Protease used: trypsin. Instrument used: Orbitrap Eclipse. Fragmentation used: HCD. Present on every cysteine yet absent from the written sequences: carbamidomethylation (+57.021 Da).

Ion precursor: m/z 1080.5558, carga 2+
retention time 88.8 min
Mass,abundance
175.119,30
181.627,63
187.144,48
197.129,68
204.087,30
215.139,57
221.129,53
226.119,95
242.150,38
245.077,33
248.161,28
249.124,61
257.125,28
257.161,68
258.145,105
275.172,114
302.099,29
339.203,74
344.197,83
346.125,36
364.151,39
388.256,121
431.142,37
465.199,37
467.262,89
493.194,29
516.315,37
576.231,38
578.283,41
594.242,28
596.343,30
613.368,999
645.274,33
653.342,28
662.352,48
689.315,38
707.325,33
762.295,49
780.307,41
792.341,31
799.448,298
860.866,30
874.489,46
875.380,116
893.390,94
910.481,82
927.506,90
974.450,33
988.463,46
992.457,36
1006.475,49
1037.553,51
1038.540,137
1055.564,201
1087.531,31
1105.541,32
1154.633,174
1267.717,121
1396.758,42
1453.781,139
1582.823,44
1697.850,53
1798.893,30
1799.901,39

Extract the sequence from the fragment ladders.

Neutral precursor mass: 2159.097 Da, from m/z 1080.5558 at charge 2+.

y series from the C-terminal end, starting value H2O + H+ (19.018):
y2 275.172: +256.154 = possibly K + Q (order not shown)
y3 388.256: +113.084 = L/I
y4 516.315: +128.059 = Q
y5 613.368: +97.053 = P
y6 799.448: +186.080 = W
y7 927.506: +128.058 = Q
y8 1055.564: +128.058 = Q
y9 1154.633: +99.069 = V
y10 1267.717: +113.084 = L/I
y11 1396.758: +129.041 = E
y12 1453.781: +57.023 = G
y13 1582.823: +129.042 = E
y14 1697.850: +115.027 = D
y15 1798.893: +101.043 = T
From: last y ion; to: whole peptide (MH+); difference: 361.21 = an unassigned stretch

b-ion ladder, read starting at the N-terminus, from a single proton (1.007):
b2 215.139: +214.132 = possibly L/I + T (order not shown)
b(n) 578.283: +363.144 = an unassigned stretch
b(n) 707.325: +129.042 = E
b(n) 893.390: +186.065 = possibly W, or A + D, or E + G (order not shown)
b(n) 1006.475: +113.085 = L/I
b(n) 1105.541: +99.066 = V

The complement of y 1798.893 lies 147.08 from b 215.139: F

These steps get as far as <gap 214.132>FTDEGELVQQWPQL<gap 256.154>, leaving the gaps open. I and L are not distinguished.

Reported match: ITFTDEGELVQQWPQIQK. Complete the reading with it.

- IT: calculated 214.132, observed 214.132
- QK: calculated 256.154, observed 256.154
The whole peptide comes to 2159.090 Da, against 2159.097 measured.

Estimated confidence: very high
Matched peaks: 187.14 -> a2 | 197.13 -> b2-H2O | 215.14 -> b2 | 221.13 -> internal TF-CO | 226.12 -> internal PQ | 242.15 -> internal QI | 245.08 -> internal DE | 249.12 -> internal TF | 257.13 -> internal QQ | 257.16 -> y2-H2O | 258.15 -> y2-NH3 | 275.17 -> y2 | 302.10 -> internal DEG | 339.20 -> internal PQI | 344.20 -> b3-H2O | 346.13 -> internal TDE | 364.15 -> internal FTD | 388.26 -> y3 | 431.14 -> internal DEGE | 465.20 -> internal TFTD | 467.26 -> internal PQIQ | 493.19 -> internal FTDE | 516.32 -> y4 | 578.28 -> b5 | 596.34 -> y5-NH3 | 613.37 -> y5 | 689.32 -> b6-H2O | 707.33 -> b6 | 799.45 -> y6 | 875.38 -> b8-H2O | 893.39 -> b8 | 910.48 -> y7-NH3 | 927.51 -> y7 | 988.46 -> b9-H2O | 1006.48 -> b9 | 1038.54 -> y8-NH3 | 1055.56 -> y8 | 1087.53 -> b10-H2O | 1105.54 -> b10 | 1154.63 -> y9 | 1267.72 -> y10 | 1396.76 -> y11 | 1453.78 -> y12 | 1582.82 -> y13 | 1697.85 -> y14 | 1798.89 -> y15 | 1799.90 -> y15 iso1